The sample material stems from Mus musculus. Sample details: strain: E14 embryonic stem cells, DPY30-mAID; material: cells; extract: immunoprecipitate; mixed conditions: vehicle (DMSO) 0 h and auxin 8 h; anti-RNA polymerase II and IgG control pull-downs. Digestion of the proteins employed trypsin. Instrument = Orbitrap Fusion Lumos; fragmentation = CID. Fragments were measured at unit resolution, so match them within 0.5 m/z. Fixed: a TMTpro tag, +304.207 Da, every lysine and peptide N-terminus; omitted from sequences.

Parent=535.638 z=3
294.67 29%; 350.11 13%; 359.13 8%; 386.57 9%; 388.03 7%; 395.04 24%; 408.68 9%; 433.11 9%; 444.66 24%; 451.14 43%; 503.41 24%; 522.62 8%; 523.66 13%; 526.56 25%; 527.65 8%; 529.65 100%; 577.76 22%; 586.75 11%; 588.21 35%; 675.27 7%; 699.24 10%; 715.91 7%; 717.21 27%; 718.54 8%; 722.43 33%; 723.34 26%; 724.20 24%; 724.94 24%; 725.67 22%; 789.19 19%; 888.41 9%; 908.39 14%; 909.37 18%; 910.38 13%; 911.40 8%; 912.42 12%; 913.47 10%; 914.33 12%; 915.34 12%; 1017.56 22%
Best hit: QQNNVEHK
ID confidence: secure
Modified residues: only the fixed ones
Monoisotopic mass: 1603.8927 Da
Backbone bonds with an ion: 7 of 7
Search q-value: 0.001
Protein match: Small ribosomal subunit protein eS7 (Rps7, P62082)
Organism: Mus musculus
Observed mass: 1603.892 Da
Specificity: one end was not made by the enzyme
Stretches of unproven order: none
Fragment ions:
- 294.67: y2^2+
- 359.13: y3^2+
- 395.04: b4^2+
- 408.68: y4^2+
- 433.11: b1
- 444.66: b5^2+
- 451.14: y1
- 522.62: y6^2+
- 529.65: precursor-18^3+
- 577.76: b7^2+ or y7-18^2+
- 586.75: y7^2+
- 588.21: y2
- 675.27: b3
- 699.24: y3-18
- 717.21: y3
- 789.19: b4
- 888.41: b5
- 1017.56: b6